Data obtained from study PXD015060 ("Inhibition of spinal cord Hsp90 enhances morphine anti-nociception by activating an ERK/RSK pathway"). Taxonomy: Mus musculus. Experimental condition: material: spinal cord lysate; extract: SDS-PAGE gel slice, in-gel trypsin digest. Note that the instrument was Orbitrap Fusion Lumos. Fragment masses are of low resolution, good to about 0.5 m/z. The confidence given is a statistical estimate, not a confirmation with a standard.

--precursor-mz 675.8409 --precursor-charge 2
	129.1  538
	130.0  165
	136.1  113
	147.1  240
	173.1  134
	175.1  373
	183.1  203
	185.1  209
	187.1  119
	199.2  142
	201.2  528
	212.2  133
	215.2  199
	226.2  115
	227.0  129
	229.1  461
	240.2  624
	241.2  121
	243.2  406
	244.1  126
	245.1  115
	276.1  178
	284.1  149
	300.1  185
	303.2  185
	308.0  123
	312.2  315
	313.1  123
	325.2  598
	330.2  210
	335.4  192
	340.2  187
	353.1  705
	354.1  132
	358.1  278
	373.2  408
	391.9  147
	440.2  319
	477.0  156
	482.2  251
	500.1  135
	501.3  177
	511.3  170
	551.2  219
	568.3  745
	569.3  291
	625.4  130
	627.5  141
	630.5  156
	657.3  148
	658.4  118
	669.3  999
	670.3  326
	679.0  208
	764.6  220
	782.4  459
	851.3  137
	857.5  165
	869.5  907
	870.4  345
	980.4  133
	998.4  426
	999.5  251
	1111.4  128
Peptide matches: {"[-17.0265]-QQIESLTGAHQR": "99%"}
PTMs: ammonia loss on the N-terminus
Elemental formula: C56H91N19O20
Calculated monoisotopic mass: 1349.6688 Da
Mass error: -1.1 ppm
Share of listed intensity explained: 51%
Bonds covered: 10 of 11
Protein match: Golgin subfamily A member 4 (Golga4, Q91VW5)
Location: 1042-1053
Species: Mus musculus
Residues whose order the peaks leave open: Q1-Q2
Matched peaks: y1 175.1, a2 212.2, b2 240.2, y2 303.2, a3 325.2, y6^2 335.4, b3 353.1, b3+i 354.1, y7^2 391.9, y3 440.2, b4 482.2, y4 511.3, b5-18 or y5-17 551.2, y5 568.3, b5 569.3, y6 669.3, y6+i 670.3, y7 782.4, y8 869.5, y8+i 870.4, y9 998.4, y9+i 999.5